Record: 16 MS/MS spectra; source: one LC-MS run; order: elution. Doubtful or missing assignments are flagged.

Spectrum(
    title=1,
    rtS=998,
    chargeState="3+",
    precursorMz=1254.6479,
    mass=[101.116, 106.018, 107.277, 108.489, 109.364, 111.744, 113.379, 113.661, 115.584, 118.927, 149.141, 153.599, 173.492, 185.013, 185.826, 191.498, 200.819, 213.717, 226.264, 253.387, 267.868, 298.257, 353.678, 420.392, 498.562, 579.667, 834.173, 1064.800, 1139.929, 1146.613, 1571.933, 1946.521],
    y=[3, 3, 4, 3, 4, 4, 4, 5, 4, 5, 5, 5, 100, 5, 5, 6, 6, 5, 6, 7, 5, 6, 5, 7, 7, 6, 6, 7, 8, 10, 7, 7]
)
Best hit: unassigned
Observed mass: 3760.922 Da

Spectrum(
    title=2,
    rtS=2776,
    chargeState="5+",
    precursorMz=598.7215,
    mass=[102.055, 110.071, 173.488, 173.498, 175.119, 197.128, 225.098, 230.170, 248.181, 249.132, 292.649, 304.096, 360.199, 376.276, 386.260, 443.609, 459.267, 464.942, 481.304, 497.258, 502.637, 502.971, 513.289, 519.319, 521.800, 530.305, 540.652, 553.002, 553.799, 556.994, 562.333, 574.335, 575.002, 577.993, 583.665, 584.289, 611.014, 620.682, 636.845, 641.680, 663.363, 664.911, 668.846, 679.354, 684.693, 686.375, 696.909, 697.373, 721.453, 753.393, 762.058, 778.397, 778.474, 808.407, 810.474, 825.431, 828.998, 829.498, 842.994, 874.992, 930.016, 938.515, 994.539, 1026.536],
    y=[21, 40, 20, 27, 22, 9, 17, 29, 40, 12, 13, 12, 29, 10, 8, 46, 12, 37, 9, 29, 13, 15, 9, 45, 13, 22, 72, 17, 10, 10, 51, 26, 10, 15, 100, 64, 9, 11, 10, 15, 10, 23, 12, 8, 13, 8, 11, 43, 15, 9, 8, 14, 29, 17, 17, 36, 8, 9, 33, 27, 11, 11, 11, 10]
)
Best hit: [+229.1629]-K[+229.1629]K[+229.1629]M[+15.9949]EGDLNEM[+15.9949]EIQLNHANR
Assignment confidence: very likely, 90%
Molecular formula: C117[13C]12H216N33[15N]3O40S2; Monoisotopic mass: 2988.5730 Da; Observed mass: 2988.571 Da
Labelled peaks: 583.665 b9 3+; 540.652 b8 3+; 110.071 imm. H; 464.942 b6 3+; 360.199 y3; 230.170 cleaved tag; 497.258 y4; 874.992 b9 2+; 175.119 y1; 102.055 imm. E; 810.474 b8 2+; 502.971 b7 3+ M+1; 502.637 b7 3+; 249.132 y4 2+; 696.909 b6 2+

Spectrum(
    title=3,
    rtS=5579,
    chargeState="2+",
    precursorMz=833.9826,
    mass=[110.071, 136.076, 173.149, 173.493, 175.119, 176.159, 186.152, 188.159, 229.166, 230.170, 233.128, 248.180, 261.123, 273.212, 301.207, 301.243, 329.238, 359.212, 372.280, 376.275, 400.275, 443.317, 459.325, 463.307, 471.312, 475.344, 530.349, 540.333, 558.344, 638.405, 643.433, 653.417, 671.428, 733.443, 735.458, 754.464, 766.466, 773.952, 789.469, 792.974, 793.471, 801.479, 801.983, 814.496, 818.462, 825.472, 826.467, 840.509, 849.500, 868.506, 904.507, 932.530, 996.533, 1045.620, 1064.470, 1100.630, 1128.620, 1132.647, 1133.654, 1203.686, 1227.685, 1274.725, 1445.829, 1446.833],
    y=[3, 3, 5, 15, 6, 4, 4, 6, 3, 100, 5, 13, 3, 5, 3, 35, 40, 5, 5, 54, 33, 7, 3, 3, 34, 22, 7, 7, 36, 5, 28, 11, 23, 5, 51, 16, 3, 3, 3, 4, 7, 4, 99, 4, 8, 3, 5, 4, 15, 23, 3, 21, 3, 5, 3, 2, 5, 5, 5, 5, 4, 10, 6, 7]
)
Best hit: [+229.1629]-VAASIM[+15.9949]NPYVK[+229.1629]
Assignment confidence: near certain, 99%
Molecular formula: C70[13C]8H129N15[15N]2O20S; Monoisotopic mass: 1665.9530 Da; Observed mass: 1665.951 Da
Labelled peaks: 230.170 cleaved tag; 801.983 parent-CH4SO 2+; 376.275 y1; 735.458 y4; 329.238 b1; 558.344 b4; 301.243 a1; 471.312 b3; 400.275 b2; 643.433 a5; 671.428 b5; 868.506 b7-CH4SO; 475.344 y2; 754.464 b6-CH4SO; 849.500 y5; 653.417 b5-H2O; 1274.725 y10-CH4SO; 818.462 b6; 530.349 a4; 443.317 a3; 540.333 b4-H2O; 233.128 int(PY-CO); 1133.654 y8-CH4SO M+1; 638.405 y3; 372.280 a2; 1132.647 y8-CH4SO; 1203.686 y9-CH4SO; 1128.620 b9-CH4SO; 1045.620 y7-CH4SO; 1227.685 b10-CH4SO; 825.472 parent-NH3 2+; 996.533 y6; 261.123 int(PY); 136.076 imm. Y

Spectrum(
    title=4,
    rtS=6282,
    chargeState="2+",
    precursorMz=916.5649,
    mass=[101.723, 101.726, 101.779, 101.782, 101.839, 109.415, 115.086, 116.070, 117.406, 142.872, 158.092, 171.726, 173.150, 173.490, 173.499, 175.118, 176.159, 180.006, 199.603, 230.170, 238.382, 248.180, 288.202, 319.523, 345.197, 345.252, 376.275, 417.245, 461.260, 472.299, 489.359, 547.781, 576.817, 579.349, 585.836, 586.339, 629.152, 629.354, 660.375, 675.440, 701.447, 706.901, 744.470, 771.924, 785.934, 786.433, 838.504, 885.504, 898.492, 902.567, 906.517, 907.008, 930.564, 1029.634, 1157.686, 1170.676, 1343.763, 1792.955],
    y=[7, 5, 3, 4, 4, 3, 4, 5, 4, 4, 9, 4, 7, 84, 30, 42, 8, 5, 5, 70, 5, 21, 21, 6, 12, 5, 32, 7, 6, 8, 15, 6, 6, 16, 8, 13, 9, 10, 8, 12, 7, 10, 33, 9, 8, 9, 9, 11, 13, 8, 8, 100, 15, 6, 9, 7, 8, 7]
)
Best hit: [+229.1629]-DK[+229.1629]VEVQWLK[+229.1629]
Assignment confidence: near certain, 99%
Molecular formula: C77[13C]12H145N16[15N]3O21; Monoisotopic mass: 1831.1176 Da; Observed mass: 1831.115 Da
Labelled peaks: 230.170 cleaved tag; 744.470 y8 2+; 376.275 y1; 579.349 b6 2+; 930.564 b4; 489.359 y2; 345.197 b1; 675.440 y3; 1157.686 b6; 902.567 y5; 1343.763 b7; 1029.634 b5

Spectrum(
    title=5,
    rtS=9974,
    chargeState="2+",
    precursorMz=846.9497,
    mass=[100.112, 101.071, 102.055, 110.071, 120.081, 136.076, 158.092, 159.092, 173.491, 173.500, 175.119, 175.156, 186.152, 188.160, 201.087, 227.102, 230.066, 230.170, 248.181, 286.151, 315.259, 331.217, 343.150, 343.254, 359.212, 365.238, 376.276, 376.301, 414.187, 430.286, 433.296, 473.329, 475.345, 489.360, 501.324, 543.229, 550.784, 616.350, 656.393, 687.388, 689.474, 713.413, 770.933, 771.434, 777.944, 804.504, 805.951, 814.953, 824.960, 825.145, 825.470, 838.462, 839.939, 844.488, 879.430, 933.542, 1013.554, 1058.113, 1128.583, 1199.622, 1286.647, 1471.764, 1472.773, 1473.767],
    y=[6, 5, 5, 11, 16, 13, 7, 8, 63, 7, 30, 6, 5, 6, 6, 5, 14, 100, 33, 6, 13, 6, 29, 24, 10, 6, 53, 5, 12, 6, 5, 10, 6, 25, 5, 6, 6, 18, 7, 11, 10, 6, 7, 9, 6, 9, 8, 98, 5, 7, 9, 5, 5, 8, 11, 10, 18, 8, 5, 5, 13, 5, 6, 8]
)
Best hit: [+229.1629]-ISADAM[+15.9949]MQALLGAR
Assignment confidence: toss-up, 55%
Lower-ranked matches: [+229.1629]-ISADAMM[+15.9949]QALLGAR - long shot, 35%
Observed mass: 1691.885 Da
Labelled peaks (first sequence): 230.170 cleaved tag; 814.953 parent-CH4SO 2+; 175.119 y1; 343.254 b1; 1013.554 y10-CH4SO; 616.350 b4; 315.259 a1; 1286.647 y13-CH4SO; 687.388 b5; 473.329 a3; 158.092 y1-NH3; 430.286 b2; 286.151 y3-NH3; 101.071 imm. Q; 1199.622 y12-CH4SO; 1128.583 y11-CH4SO; 501.324 b3

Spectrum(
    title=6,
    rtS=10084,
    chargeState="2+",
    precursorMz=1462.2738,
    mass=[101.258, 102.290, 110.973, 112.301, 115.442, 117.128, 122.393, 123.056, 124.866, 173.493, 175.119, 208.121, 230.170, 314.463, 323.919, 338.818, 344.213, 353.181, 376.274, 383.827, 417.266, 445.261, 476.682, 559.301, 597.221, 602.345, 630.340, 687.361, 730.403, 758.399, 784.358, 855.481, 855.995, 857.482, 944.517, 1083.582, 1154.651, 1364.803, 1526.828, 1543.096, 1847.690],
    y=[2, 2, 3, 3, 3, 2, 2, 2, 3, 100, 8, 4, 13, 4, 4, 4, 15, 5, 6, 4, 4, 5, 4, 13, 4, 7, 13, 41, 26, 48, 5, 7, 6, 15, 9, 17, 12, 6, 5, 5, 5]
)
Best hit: [+229.1629]-NTNAGAPPGTAYQSPLPLSPGSLSAVAR
Assignment confidence: very likely, 90%
Molecular formula: C125[13C]4H208N35[15N]O41; Monoisotopic mass: 2922.5402 Da; Observed mass: 2922.533 Da
Labelled peaks: 758.399 b6; 687.361 b5; 730.403 a6; 1083.582 y22 2+; 344.213 b1; 857.482 y9; 230.170 cleaved tag; 559.301 b3; 630.340 b4; 1154.651 y12; 944.517 y10; 175.119 y1; 602.345 a4; 353.181 int(PPGT); 445.261 b2; 417.266 a2

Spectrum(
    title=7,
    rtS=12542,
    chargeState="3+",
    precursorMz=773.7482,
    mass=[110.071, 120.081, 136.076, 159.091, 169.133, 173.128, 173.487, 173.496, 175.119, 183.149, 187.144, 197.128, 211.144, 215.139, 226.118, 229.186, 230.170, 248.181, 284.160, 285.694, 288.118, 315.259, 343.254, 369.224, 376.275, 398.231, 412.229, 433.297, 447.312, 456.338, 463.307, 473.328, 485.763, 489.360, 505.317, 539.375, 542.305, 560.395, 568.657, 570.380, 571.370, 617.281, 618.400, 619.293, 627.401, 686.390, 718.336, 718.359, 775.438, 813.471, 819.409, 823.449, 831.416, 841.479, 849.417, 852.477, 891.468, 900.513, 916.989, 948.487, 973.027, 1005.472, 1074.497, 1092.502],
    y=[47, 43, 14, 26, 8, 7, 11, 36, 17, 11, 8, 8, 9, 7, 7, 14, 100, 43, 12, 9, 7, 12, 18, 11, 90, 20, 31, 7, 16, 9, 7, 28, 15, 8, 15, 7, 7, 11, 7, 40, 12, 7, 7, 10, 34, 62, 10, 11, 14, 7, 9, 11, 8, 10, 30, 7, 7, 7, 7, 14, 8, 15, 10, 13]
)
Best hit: [+229.1629]-MEEVTADSITLSWGPPK[+229.1629]
Assignment confidence: near certain, 99%
Molecular formula: C98[13C]8H169N21[15N]2O32S; Monoisotopic mass: 2318.2234 Da; Observed mass: 2318.223 Da
Labelled peaks: 230.170 cleaved tag; 376.275 y1; 570.380 y3; 627.401 y4; 473.328 y2; 159.091 imm. W; 1005.472 b7; 1092.502 b8; 718.359 b4; 619.293 b3; 1074.497 b8-H2O; 819.409 b5; 285.694 y3 2+; 288.118 int(TAD); 900.513 y6; 813.471 y5

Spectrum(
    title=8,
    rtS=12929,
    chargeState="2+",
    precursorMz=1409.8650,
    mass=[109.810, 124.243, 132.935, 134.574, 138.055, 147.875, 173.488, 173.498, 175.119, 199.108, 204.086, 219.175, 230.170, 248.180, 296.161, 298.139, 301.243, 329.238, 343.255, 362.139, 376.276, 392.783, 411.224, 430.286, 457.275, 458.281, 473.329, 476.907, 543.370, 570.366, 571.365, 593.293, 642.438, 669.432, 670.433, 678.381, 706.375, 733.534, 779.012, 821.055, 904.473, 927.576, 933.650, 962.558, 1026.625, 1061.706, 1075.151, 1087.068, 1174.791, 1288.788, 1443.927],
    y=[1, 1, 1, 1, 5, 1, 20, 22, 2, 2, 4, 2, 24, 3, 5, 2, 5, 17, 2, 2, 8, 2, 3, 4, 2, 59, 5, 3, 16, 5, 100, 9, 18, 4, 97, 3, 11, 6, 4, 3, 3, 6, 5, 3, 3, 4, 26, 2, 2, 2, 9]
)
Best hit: [+229.1629]-VELVPPTPAEIPTAIQSLK[+229.1629]K[+229.1629]
Assignment confidence: near certain, 99%
Molecular formula: C122[13C]12H227N26[15N]3O35; Monoisotopic mass: 2817.7188 Da; Observed mass: 2817.715 Da
Labelled peaks: 571.365 b3; 670.433 b4; 458.281 b2; 1075.151 y16 2+; 230.170 cleaved tag; 642.438 a4; 329.238 b1; 543.370 a3; 593.293 int(PPTPAE); 1443.927 y9; 376.276 y1; 927.576 y13 2+; 733.534 y2; 296.161 int(PPT); 933.650 y4; 301.243 a1; 1061.706 y5; 430.286 a2; 779.012 y10 2+; 1026.625 y15 2+; 411.224 int(PAEI); 1174.791 y6; 199.108 int(PT); 298.139 int(PAE)

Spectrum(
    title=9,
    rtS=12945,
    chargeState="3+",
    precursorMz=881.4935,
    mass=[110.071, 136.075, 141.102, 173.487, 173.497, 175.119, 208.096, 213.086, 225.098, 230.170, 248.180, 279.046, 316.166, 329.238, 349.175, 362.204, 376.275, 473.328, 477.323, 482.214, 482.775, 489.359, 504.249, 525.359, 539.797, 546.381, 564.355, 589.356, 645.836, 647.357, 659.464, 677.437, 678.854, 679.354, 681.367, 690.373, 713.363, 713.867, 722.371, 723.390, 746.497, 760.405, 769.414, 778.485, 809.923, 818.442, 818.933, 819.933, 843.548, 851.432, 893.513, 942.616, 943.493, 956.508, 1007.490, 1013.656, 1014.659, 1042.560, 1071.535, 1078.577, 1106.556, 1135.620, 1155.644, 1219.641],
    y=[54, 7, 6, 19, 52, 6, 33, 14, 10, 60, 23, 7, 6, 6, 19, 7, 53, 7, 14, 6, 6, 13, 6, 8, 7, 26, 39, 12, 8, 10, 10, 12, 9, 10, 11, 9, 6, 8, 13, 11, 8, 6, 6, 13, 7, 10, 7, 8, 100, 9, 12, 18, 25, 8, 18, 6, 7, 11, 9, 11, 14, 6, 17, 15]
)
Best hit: [+229.1629]-M[+15.9949]LVSSEDVLHSWAVPSLGLK[+229.1629]
Assignment confidence: near certain, 99%
Molecular formula: C114[13C]8H198N26[15N]2O34S; Monoisotopic mass: 2641.4555 Da; Observed mass: 2641.459 Da
Labelled peaks: 843.548 y6; 230.170 cleaved tag; 110.071 imm. H; 376.275 y1; 546.381 y3; 943.493 b7-CH4SO; 1007.490 b7; 942.616 y7; 1155.644 b9-CH4SO; 1219.641 b9; 1106.556 b8; 722.371 b11 2+; 489.359 y2; 589.356 b3; 1042.560 b8-CH4SO; 659.464 y4; 679.354 b10 2+ M+1; 678.854 b10 2+; 525.359 b3-CH4SO; 746.497 y5; 713.867 b11-H2O 2+ M+1; 1014.659 y8 M+1; 713.363 b11-H2O 2+; 482.214 int(HSWA); 1013.656 y8

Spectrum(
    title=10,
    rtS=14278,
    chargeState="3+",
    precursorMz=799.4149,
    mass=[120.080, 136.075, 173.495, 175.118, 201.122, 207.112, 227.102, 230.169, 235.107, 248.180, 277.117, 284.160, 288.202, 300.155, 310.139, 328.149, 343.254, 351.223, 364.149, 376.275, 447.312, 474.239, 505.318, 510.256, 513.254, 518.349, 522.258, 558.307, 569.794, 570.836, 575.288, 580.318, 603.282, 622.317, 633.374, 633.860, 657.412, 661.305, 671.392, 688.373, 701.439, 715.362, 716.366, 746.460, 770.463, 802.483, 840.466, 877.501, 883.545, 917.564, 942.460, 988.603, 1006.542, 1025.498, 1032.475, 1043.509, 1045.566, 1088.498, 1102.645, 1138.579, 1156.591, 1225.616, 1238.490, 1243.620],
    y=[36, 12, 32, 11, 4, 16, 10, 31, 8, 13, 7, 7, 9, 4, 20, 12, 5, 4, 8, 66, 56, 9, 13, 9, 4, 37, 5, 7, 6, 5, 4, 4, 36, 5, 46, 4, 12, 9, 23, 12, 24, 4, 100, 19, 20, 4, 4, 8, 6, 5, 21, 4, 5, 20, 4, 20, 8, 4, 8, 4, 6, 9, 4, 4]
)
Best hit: [+229.1629]-EDEIPETISFEMLDAAK[+229.1629]
Assignment confidence: near certain, 99%
Molecular formula: C100[13C]8H172N20[15N]2O36S; Monoisotopic mass: 2395.2234 Da; Observed mass: 2395.223 Da
Labelled peaks: 716.366 b4; 376.275 y1; 447.312 y2; 633.374 y4; 518.349 y3; 603.282 b3; 120.080 imm. F; 230.169 cleaved tag; 942.460 b6; 1025.498 b7-H2O; 1043.509 b7; 310.139 int(PET-H2O); 746.460 y5; 207.112 int(SF-CO); 328.149 int(PET); 688.373 a4; 227.102 int(PE); 474.239 b2; 1225.616 b9-H2O; 235.107 int(SF); 877.501 y6; 364.149 int(SFE); 277.117 int(FE); 1156.591 b8; 1006.542 y7; 1243.620 b9; 201.122 int(IS); 575.288 a3; 1138.579 b8-H2O; 300.155 int(LDA)

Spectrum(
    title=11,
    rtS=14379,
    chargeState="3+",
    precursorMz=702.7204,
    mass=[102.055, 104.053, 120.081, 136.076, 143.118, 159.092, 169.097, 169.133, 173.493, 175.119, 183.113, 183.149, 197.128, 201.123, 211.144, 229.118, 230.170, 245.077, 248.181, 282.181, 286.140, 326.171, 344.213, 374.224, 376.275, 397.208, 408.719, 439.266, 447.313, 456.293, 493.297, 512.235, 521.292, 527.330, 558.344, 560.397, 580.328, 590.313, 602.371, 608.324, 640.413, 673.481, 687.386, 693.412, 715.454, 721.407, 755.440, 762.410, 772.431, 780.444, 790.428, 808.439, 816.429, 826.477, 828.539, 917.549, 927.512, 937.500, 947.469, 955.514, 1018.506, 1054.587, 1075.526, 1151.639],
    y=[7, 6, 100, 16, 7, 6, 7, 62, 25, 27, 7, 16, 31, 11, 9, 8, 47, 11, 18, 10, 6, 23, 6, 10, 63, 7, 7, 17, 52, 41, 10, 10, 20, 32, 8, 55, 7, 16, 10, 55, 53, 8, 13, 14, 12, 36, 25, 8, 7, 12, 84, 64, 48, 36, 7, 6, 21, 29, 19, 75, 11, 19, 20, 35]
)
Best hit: [+229.1629]-GSFSLSFPVEADLAPIAR
Assignment confidence: near certain, 99%
Molecular formula: C94[13C]4H153N22[15N]O28; Monoisotopic mass: 2105.1360 Da; Observed mass: 2105.139 Da
Labelled peaks: 120.081 imm. F; 790.428 b6-H2O; 955.514 b7; 808.439 b6; 169.133 int(PV-CO); 608.324 b4; 640.413 y6; 230.170 cleaved tag; 456.293 y4; 721.407 b5; 826.477 y8; 1151.639 b9; 527.330 y5; 197.128 int(PV); 937.500 b7-H2O; 175.119 y1; 755.440 y7; 326.171 int(PVE); 927.512 a7; 521.292 b3; 1054.587 y10; 439.266 y4-NH3; 590.313 b4-H2O; 183.149 int(PI-CO); 693.412 a5; 780.444 a6; 201.123 int(SL); 493.297 a3; 374.224 b2; 282.181 int(LAP); 512.235 int(PVEAD); 211.144 int(PI); 229.118 int(VE); 102.055 imm. E; 183.113 int(SL-H2O); 397.208 int(PVEA); 169.097 int(AP); 580.328 a4
Likely interfering peptide: [+229.1629]-NLTEEMAGLDEIIAK[+229.1629]/3 at m/z 702.39, with 376.275 y1; 447.313 y2; 558.344 b3; 560.397 y3; 673.481 y4; 687.386 b4; 816.429 b5; 917.549 y6; 947.469 b6; 1018.506 b7; 1075.526 b8

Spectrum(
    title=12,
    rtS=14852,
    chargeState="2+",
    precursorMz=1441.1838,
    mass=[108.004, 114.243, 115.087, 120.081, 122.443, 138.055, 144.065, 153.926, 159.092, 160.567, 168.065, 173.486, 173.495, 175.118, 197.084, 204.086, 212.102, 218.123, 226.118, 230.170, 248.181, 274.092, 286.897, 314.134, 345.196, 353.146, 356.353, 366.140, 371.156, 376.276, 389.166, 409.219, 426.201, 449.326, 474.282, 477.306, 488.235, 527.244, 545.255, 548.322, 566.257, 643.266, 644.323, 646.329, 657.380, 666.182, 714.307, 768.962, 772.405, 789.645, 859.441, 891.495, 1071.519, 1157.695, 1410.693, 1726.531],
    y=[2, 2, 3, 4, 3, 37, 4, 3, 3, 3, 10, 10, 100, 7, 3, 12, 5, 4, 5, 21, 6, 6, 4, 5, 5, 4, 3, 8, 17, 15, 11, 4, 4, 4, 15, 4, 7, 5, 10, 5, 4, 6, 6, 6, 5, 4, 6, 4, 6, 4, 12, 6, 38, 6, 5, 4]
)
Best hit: [+42.0106]-TSTGVGVNPAGSSNEAPEIPDNVGDWLR
Assignment confidence: very likely, 90%
Molecular formula: C122H189N35O46; Monoisotopic mass: 2880.3526 Da; Observed mass: 2880.353 Da
Labelled peaks: 1071.519 y9; 371.156 b4-H2O; 474.282 y3; 859.441 y7; 389.166 b4; 545.255 b6; 175.118 y1; 488.235 b5; 644.323 b7; 646.329 y5; 314.134 b3-H2O; 527.244 b6-H2O; 226.118 int(PAG); 1410.693 y12; 144.065 b1; 159.092 imm. W

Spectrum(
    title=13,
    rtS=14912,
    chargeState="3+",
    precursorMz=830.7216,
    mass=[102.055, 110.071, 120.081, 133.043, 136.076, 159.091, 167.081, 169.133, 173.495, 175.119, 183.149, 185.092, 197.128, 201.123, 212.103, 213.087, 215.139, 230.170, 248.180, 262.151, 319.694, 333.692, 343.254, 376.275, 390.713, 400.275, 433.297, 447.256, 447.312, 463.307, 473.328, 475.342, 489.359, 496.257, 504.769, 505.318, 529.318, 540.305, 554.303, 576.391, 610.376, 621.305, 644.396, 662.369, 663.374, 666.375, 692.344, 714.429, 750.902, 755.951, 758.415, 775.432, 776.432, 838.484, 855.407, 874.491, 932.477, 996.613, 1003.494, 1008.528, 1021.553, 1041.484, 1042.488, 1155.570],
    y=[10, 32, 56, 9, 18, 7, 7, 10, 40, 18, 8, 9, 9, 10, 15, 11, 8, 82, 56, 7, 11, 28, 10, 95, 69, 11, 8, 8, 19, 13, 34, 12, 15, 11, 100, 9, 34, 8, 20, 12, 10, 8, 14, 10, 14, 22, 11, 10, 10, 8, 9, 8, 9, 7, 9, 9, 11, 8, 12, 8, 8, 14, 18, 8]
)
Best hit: [+229.1629]-DEFAYC[+57.0215]LGC[+57.0215]FC[+57.0215]DLYAK[+229.1629]
Assignment confidence: very likely, 90%
Molecular formula: C106[13C]8H166N22[15N]2O32S3; Monoisotopic mass: 2489.1471 Da; Observed mass: 2489.143 Da
Labelled peaks: 376.275 y1; 230.170 cleaved tag; 120.081 imm. F; 447.312 y2; 136.076 imm. Y; 692.344 b4; 102.055 imm. E; 610.376 y3; 133.043 imm. C(cam); 855.407 b5; 621.305 b3; 838.484 y5

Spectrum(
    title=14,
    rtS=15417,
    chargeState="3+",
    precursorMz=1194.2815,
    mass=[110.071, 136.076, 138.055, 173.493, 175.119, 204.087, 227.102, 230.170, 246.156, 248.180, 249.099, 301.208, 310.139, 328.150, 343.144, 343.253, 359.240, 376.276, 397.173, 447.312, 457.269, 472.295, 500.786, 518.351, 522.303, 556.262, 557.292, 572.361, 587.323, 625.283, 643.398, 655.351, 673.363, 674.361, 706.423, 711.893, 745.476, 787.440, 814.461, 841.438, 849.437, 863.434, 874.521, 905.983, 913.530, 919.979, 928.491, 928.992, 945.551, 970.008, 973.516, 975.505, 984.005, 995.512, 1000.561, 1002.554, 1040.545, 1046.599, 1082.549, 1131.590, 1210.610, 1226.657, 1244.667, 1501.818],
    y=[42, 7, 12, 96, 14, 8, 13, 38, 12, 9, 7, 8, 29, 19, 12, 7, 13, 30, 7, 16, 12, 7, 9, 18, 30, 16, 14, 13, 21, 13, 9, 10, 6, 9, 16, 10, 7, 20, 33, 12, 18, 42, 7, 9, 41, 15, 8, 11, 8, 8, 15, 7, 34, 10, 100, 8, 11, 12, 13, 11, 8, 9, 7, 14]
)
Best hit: [+229.1629]-AALSAGNVSPETIDSVIVGNVM[+15.9949]QSSSDAIYLAR
Assignment confidence: near certain, 99%
Molecular formula: C150[13C]4H255N40[15N]O54S; Monoisotopic mass: 3579.8293 Da; Observed mass: 3579.823 Da
Labelled peaks: 1000.561 b9; 913.530 b8; 230.170 cleaved tag; 814.461 b7; 522.303 y4; 310.139 int(PET-H2O); 328.150 int(PET); 556.262 int(PETID); 706.423 y6; 175.119 y1; 1082.549 y10; 572.361 b4; 359.240 y3; 246.156 y2; 995.512 y9; 1226.657 b11; 643.398 b5; 1210.610 y11; 301.208 b1; 970.008 y18 2+; 136.076 imm. Y

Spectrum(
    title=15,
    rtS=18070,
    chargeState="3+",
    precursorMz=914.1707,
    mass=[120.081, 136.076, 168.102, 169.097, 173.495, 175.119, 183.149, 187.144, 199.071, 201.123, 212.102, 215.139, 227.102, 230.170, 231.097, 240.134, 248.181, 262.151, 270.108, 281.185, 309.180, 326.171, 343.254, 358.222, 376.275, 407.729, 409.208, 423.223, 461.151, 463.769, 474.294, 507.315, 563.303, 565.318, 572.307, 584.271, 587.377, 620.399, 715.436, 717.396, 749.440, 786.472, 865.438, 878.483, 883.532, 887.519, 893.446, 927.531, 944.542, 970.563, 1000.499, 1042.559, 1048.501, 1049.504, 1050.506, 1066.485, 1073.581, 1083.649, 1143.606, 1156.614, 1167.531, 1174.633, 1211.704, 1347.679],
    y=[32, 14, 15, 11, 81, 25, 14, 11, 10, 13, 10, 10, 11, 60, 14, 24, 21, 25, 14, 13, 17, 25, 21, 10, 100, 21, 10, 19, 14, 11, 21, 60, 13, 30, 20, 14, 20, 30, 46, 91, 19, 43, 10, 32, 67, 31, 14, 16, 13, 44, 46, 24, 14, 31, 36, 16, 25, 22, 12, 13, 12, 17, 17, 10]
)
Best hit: [+229.1629]-LTASDPLDTLGSEGALSPGGLASLLR
Assignment confidence: very likely, 90%
Molecular formula: C116[13C]4H203N30[15N]O41; Monoisotopic mass: 2739.4857 Da; Observed mass: 2739.490 Da
Labelled peaks: 717.396 b5; 883.532 y9; 230.170 cleaved tag; 970.563 y10; 326.171 int(DPL); 175.119 y1; 1042.559 b8; 1083.649 y11; 343.254 b1; 1211.704 y13; 927.531 b7; 1143.606 b9; 212.102 int(PGG)

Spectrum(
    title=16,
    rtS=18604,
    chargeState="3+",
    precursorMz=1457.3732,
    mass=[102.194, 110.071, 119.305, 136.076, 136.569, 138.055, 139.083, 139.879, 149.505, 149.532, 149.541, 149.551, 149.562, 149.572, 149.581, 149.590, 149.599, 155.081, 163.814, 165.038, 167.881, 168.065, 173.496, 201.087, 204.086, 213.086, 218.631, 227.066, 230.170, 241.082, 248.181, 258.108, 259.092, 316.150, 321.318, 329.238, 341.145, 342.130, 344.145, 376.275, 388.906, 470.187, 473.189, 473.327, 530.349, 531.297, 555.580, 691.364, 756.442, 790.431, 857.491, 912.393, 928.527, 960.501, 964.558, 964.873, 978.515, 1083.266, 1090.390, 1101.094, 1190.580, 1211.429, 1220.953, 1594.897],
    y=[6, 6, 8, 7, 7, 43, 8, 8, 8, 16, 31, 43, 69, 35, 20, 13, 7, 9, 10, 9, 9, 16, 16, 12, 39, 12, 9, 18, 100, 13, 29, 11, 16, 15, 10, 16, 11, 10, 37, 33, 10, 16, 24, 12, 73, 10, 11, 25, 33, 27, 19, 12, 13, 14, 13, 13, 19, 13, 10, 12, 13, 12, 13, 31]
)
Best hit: [+229.1629]-VTC[+57.0215]TVSTPDGAELDVDVVENHDGTFDIYYTAPEPGK[+229.1629]
Assignment confidence: very likely, 90%
Molecular formula: C186[13C]8H295N43[15N]2O67S; Monoisotopic mass: 4369.0990 Da; Observed mass: 4369.098 Da
Labelled peaks: 230.170 cleaved tag; 530.349 y3; 376.275 y1; 756.442 y5; 790.431 b5; 691.364 b4; 978.515 b7; 470.187 int(PDGAE); 329.238 b1; 960.501 b7-H2O; 1190.580 b9; 928.527 y7; 258.108 int(GAE); 341.145 int(PDGA); 136.076 imm. Y; 110.071 imm. H

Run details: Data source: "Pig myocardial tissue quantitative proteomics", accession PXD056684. The sample comes from Sus scrofa domesticus. The sample: strain: Large White; material: myocardial tissue. For digestion, trypsin was used. MS/MS on Orbitrap Fusion, fragmentation by HCD.